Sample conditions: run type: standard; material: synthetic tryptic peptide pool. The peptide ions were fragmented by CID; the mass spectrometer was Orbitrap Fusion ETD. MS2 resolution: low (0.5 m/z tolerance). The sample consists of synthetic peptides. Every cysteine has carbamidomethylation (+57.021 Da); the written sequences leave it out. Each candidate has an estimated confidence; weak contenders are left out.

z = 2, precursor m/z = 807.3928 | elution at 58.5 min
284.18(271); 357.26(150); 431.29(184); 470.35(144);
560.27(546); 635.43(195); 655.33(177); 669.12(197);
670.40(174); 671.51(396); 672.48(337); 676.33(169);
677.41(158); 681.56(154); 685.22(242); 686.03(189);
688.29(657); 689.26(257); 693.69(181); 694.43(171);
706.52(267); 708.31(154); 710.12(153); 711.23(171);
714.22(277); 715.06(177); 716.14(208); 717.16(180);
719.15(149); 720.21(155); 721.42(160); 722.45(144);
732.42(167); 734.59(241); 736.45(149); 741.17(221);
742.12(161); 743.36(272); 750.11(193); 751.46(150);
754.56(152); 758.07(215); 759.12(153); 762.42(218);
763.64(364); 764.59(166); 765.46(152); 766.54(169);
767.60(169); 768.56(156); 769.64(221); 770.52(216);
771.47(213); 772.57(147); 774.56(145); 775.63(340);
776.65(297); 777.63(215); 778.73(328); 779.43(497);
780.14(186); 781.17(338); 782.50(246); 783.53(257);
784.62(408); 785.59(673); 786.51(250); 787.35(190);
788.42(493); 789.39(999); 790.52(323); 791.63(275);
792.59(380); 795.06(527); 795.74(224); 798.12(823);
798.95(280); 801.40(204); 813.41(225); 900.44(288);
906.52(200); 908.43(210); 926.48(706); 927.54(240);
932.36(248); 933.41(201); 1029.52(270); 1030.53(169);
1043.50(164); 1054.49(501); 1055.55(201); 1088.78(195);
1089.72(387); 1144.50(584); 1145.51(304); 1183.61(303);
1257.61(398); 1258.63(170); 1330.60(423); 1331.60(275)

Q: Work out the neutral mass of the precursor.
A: Computed: 1612.771 Da. Method: (m/z − 1.00728) × 2.

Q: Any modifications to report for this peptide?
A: No.

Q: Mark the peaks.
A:
m/z 284.18: y2
m/z 357.26: b4
m/z 431.29: y3
m/z 470.35: b5
m/z 560.27: y4
m/z 688.29: y5
m/z 689.26: y5 isotope
m/z 714.22: b7
m/z 750.11: y13++
m/z 798.12: prec-H2O++
m/z 801.40: y6
m/z 813.41: b8
m/z 900.44: y7
m/z 908.43: b9-H2O
m/z 926.48: b9
m/z 927.54: b9 isotope
m/z 1029.52: y8
m/z 1030.53: y8 isotope
m/z 1054.49: b10
m/z 1055.55: b10 isotope
m/z 1144.50: y9
m/z 1145.51: y9 isotope
m/z 1183.61: b11
m/z 1257.61: y10
m/z 1258.63: y10 isotope
m/z 1330.60: b12
m/z 1331.60: b12 isotope

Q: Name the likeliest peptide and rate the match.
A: DAGLLDEVIQEFHQ (confidence 0.99)

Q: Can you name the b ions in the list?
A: b4, b5, b7, b8, b9, b10, b11 and b12.

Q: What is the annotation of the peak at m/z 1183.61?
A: Peak m/z 1183.61 -> b11: the first 11 residues (DAGLLDEVIQE), charge 1+.

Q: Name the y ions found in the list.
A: y2, y3, y4, y5, y6, y7, y8, y9, y10 and y13.